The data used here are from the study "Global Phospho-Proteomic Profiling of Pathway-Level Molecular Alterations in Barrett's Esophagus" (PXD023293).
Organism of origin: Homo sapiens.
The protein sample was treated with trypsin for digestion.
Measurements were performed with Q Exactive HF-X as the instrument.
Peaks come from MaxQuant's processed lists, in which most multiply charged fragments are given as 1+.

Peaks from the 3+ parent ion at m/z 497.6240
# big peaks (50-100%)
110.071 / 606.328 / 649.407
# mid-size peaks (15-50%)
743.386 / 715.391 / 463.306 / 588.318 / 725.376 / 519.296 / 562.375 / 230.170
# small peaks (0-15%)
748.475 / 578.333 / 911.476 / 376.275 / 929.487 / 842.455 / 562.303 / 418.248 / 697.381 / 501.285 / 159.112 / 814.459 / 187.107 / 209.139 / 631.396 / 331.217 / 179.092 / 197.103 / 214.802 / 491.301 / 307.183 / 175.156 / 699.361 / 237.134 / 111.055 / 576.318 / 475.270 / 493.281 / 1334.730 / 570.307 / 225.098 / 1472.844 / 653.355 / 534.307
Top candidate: (+229.16)-TSTSHVSVSK(+229.16) (high)
Chemical formula: C58[13C]8H113N15[15N]2O21 | Calculated monoisotopic mass: 1489.8506 Da | Precursor mass error: -0.3 ppm | Bonds covered: 9 of 9 | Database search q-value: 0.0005 | Source protein: Mucin-5AC (MUC5AC, P98088) | Species: Homo sapiens | Precursor neutral mass: 1489.850 Da | Residues whose order the peaks leave open: none
Assignments: [(110.071, "immonium H"), (159.112, "internal VS-CO"), (187.107, "internal VS"), (197.103, "internal SH-CO"), (209.139, "internal HV-CO"), (225.098, "internal SH"), (230.170, "cleaved tag"), (237.134, "internal HV"), (331.217, "b1"), (376.275, "y1"), (418.248, "b2"), (463.306, "y2"), (491.301, "a3"), (501.285, "b3-H2O"), (519.296, "b3"), (562.375, "y3"), (578.333, "a4"), (588.318, "b4-H2O"), (606.328, "b4"), (631.396, "y4-H2O"), (649.407, "y4"), (715.391, "a5"), (725.376, "b5-H2O"), (743.386, "b5"), (748.475, "y5"), (814.459, "a6"), (842.455, "b6"), (911.476, "b7-H2O"), (929.487, "b7")]